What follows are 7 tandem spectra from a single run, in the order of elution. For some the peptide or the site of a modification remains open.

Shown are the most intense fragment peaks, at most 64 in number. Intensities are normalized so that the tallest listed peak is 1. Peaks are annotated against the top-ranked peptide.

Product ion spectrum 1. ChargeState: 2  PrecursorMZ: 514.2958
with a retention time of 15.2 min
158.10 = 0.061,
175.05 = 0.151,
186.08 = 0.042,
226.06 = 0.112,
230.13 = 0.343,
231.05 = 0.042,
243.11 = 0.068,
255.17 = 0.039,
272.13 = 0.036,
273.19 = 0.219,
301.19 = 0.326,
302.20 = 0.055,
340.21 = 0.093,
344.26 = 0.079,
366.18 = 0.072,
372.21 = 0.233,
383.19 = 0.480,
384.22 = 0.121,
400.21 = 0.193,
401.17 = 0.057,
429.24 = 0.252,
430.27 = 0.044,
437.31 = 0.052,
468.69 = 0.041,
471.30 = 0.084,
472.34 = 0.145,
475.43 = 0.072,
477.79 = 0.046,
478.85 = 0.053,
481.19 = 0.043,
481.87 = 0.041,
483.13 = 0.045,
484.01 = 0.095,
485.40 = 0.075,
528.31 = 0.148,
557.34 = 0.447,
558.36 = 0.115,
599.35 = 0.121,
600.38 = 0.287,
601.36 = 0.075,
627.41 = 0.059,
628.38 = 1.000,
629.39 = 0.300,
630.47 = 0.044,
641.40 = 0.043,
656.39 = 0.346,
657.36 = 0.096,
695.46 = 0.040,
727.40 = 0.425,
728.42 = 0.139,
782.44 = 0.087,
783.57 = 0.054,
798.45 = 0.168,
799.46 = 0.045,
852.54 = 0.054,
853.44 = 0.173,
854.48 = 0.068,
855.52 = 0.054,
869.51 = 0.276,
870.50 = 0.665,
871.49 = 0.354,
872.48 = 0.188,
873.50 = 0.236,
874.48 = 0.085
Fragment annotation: y1 +R 175.05; y4 +PGA 400.21; y5 +A 471.30; y6 +G 528.31; y7 +A 599.35; y8 +G 656.39; y9 +A 727.40; b1 +[TMT6plex]-A 301.19; b2 +A 372.21; b3 +G 429.24; b5 +AG 557.34; b6 +A 628.38; b8 +PG 782.44; b9 +A 853.44; y1-NH3 158.10; y4-NH3 383.19; a1 273.19; a2 344.26; a4 472.34; a6 600.38; y4-NH3 isotope 384.22; b3 isotope 430.27; b5 isotope 558.36; b6 isotope 629.39; y8 isotope 657.36; y9 isotope 728.42; b8 isotope 783.57; b9 isotope 854.48
Top candidate: [TMT6plex]-AAGAGAPGAR - very high, 99%
Cleavages seen: 8 of 9
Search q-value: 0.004
Observed mass: 1026.577 Da

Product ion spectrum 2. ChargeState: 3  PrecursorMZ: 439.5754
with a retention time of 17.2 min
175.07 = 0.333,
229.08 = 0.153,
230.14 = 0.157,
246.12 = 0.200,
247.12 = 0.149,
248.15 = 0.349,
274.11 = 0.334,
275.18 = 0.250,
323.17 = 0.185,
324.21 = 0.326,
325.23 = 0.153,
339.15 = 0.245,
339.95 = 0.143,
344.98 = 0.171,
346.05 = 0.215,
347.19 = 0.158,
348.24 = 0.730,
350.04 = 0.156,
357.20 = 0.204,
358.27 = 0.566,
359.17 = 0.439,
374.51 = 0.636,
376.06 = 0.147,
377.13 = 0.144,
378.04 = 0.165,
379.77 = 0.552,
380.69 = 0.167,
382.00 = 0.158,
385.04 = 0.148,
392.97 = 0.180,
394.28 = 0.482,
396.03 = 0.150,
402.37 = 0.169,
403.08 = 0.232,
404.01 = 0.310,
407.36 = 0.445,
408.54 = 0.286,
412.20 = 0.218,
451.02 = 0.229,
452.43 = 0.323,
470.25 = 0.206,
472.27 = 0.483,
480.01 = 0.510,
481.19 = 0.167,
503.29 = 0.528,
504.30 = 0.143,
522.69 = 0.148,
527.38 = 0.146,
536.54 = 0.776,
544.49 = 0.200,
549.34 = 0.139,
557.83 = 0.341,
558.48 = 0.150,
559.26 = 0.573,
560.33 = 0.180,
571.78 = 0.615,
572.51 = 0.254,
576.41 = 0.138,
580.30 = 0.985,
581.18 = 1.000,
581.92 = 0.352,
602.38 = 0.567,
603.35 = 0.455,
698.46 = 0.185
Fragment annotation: y1 +R 175.07; y2 +A 246.12; y4 +EQ 503.29; y5 +V 602.38; y6^2 +R 379.77; y8^2 +AE 480.01; b3 +[TMT6plex]-EAE 559.26; b4^2 +R 358.27; b6^2 +VE 472.27; b7^2 +Q 536.54; b8^2 +A 571.78; y3-NH3 357.20; b2-H2O 412.20; y4 isotope 504.30; b3 isotope 560.33
Top candidate: [TMT6plex]-EAERVEQAR - high, 95%
Cleavages seen: 7 of 8
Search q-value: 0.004
Observed mass: 1315.704 Da

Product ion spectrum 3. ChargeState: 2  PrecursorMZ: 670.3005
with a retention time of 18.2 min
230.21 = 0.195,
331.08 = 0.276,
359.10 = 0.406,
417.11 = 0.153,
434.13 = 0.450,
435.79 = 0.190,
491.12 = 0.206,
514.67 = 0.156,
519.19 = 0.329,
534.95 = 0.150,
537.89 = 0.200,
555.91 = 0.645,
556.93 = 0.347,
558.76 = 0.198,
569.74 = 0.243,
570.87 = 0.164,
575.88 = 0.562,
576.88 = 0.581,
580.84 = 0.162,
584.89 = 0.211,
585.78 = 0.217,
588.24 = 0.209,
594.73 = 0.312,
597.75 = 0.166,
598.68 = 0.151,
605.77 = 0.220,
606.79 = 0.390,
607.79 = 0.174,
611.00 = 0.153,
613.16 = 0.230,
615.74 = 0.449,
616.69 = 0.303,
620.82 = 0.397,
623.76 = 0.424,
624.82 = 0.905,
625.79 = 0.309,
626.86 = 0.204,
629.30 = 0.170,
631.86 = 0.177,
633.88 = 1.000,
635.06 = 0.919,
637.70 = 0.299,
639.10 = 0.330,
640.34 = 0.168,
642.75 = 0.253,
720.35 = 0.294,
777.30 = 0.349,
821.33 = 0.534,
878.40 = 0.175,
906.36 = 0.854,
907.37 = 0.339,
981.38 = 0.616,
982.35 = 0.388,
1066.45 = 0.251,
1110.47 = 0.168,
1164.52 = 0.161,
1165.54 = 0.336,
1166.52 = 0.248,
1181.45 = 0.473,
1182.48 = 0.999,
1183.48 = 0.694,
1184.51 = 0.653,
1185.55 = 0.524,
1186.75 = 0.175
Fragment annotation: y3 +C[Carbamidomethyl]VR 434.13; y8 821.33; y9 +C[Carbamidomethyl] 981.38; b1 +[TMT6plex]-E 359.10; b2 +C[Carbamidomethyl] 519.19; b5 +GSG 720.35; b6 +G 777.30; b7 +E 906.36; b8 +C[Carbamidomethyl] 1066.45; b9 +V 1165.54; y3-NH3 417.11; a7 878.40; y9^2 or a2 491.12; b7 isotope 907.37; y9 isotope 982.35; b9 isotope 1166.52
Top candidate: [TMT6plex]-EC[Carbamidomethyl]GSGGEC[Carbamidomethyl]VR - high, 95%
Cleavages seen: 7 of 9
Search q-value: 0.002
Protein's organism: Pelagomonas calceolata
Observed mass: 1338.586 Da

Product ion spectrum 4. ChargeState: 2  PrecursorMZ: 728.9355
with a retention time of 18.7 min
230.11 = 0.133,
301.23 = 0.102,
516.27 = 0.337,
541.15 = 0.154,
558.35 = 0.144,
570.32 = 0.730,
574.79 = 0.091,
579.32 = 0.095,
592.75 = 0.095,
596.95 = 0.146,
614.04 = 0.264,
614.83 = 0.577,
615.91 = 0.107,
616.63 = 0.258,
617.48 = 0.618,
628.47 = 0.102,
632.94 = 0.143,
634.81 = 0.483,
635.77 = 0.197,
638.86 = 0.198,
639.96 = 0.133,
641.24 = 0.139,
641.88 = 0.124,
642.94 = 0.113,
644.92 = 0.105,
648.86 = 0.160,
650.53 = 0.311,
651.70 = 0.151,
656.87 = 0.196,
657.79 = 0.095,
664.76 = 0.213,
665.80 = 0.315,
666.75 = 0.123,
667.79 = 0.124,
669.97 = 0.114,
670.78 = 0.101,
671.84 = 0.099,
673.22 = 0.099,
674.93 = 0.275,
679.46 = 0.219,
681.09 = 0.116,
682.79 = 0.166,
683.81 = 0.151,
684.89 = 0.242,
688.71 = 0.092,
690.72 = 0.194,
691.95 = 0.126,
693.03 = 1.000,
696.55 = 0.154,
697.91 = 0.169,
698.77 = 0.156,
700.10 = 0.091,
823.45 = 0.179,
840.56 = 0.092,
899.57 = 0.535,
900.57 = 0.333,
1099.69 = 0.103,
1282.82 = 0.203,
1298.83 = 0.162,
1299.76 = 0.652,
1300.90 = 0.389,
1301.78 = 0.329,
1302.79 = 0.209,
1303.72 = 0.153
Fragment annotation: y4 617.48; y7 +PGQ 899.57; b1 +[TMT6plex]-A 301.23; b3 +TR 558.35; b6 +PGQ 840.56; b6-NH3 823.45; y7 isotope 900.57
Top candidate: [TMT6plex]-ATRPGQPSGK[TMT6plex] - very low, 35%
Observed mass: 1455.856 Da

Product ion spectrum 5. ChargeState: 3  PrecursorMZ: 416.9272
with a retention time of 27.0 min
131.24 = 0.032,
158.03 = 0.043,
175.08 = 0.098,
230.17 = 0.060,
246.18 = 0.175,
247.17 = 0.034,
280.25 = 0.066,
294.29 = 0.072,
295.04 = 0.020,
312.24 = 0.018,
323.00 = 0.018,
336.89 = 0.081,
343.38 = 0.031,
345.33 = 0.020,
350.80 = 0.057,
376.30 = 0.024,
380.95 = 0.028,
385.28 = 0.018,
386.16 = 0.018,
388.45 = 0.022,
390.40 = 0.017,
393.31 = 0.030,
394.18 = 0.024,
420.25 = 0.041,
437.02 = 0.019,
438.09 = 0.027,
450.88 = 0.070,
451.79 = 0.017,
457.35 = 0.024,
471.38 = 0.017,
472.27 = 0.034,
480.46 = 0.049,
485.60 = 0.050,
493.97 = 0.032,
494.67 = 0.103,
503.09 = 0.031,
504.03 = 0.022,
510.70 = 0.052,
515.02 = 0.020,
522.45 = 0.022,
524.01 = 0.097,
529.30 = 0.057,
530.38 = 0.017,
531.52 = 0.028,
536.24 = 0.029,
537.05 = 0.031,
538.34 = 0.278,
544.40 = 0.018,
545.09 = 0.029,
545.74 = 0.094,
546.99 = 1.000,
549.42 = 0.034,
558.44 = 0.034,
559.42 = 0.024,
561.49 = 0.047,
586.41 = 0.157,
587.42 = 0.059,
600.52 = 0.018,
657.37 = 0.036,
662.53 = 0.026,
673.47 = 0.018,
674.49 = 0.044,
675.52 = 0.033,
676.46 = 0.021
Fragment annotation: y1 +R 175.08; y4 +ASS 420.25; b5^2 494.67
Top candidate: [TMT6plex]-K[TMT6plex]IEASSR - moderate, 75%
Observed mass: 1247.760 Da

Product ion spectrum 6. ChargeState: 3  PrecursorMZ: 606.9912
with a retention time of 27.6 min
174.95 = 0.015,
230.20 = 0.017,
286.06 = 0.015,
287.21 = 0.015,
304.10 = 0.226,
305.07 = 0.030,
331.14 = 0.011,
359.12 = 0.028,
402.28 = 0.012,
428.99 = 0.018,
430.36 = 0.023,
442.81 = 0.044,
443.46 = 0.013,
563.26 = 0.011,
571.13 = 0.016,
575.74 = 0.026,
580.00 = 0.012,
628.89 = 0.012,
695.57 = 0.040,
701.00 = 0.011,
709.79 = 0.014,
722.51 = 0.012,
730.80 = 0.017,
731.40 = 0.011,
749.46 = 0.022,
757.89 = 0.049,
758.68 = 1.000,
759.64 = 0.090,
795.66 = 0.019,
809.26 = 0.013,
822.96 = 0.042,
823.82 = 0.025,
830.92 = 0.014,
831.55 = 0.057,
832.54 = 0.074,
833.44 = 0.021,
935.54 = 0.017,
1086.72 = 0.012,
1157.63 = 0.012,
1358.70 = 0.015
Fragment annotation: y2 +ER 304.10; y11^2 695.57; b1 +[TMT6plex]-E 359.12; b2 +A 430.36; b4^2 +PK[TMT6plex] 442.81; b11^2 758.68; b12^2 +E 822.96; b11-H2O^2 749.46
Top candidate: [TMT6plex]-EAPK[TMT6plex]PSTSSGDER - high, 95%
Cleavages seen: 5 of 12
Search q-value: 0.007
Protein's organism: Pelagomonas calceolata
Observed mass: 1817.952 Da

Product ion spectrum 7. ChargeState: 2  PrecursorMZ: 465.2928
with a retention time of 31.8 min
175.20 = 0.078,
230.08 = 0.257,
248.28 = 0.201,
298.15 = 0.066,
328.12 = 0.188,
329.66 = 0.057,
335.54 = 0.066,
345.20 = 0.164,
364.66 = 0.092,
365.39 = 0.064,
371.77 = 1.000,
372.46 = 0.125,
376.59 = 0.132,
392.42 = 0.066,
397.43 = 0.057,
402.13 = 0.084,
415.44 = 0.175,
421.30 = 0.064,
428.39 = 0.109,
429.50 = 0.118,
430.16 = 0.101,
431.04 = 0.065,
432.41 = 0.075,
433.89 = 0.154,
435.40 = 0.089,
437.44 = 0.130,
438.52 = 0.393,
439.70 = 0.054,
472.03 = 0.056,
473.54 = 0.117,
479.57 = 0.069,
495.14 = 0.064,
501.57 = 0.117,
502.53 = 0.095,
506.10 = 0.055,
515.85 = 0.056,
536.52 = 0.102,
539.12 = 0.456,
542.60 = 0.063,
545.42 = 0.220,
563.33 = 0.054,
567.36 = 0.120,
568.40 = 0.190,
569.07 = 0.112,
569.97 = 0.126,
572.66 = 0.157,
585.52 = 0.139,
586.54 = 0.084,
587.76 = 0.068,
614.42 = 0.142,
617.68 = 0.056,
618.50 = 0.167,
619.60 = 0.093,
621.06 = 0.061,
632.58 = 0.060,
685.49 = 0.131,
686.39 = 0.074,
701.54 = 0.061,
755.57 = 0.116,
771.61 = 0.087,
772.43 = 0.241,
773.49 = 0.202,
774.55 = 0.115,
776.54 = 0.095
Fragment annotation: nothing assigned
Top candidate: none found
Observed mass: 928.571 Da

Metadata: The sample is from Pelagomonas calceolata. The study examines how the marine pelagophyte Pelagomonas calceolata acclimates to combined iron and light limitation. Cultures grown at high or low light and iron replete, deplete, or iron-resupplied were sampled at day and night for TMT-labelled proteomics, pooled into five TMT 10-plex sets with internal reference channels and fractionated by high-pH chromatography. Sample details: strain: CCMP1756; material: cells; medium: Aquil synthetic seawater; mixed conditions: iron replete, deplete and resupply at high and low light, day and night, plus pooled reference; fraction: 3. The digestion used trypsin. Which instrument and fragmentation? LTQ Orbitrap Velos and CID. MS2 resolution: low (0.5 m/z tolerance).